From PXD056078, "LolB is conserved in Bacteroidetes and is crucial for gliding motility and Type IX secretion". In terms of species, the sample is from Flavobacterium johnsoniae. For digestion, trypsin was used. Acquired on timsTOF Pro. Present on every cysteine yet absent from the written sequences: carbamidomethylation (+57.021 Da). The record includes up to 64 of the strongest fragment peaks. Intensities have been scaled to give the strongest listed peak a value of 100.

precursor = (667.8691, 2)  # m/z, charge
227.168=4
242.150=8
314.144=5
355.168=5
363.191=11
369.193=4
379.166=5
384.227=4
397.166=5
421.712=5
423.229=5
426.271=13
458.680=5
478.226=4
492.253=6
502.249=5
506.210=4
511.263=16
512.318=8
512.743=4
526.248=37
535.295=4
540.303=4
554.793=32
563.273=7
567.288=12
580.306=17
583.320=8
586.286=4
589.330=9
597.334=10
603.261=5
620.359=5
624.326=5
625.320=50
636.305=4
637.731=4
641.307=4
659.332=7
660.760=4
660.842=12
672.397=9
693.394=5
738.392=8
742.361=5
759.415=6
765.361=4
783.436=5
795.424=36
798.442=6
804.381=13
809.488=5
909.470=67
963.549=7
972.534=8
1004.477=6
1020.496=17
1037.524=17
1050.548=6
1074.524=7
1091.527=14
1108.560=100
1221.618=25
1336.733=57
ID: LLAQNGIVYESK (0.99)
Mods: none
Chemical formula: C60H99N15O19
Precursor error: -0.4 ppm
Matched intensity: 56%
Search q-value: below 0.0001
Measured neutral mass: 1333.724 Da
Order not fixed by the main ion series: E10-K12
Identified fragments: 363.191 y3 | 526.248 y4 | 625.320 y5 | 738.392 y6 | 795.424 y7 | 909.470 y8 | 1037.524 y9 | 1108.560 y10 | 554.793 y10²⁺ | 426.271 b4 | 597.334 b6 | 809.488 b8 | 1020.496 y9-NH3 | 1091.527 y10-NH3 | 580.306 b6-NH3 | 693.394 b7-NH3 | 314.144 int AQN | 384.227 int NGIV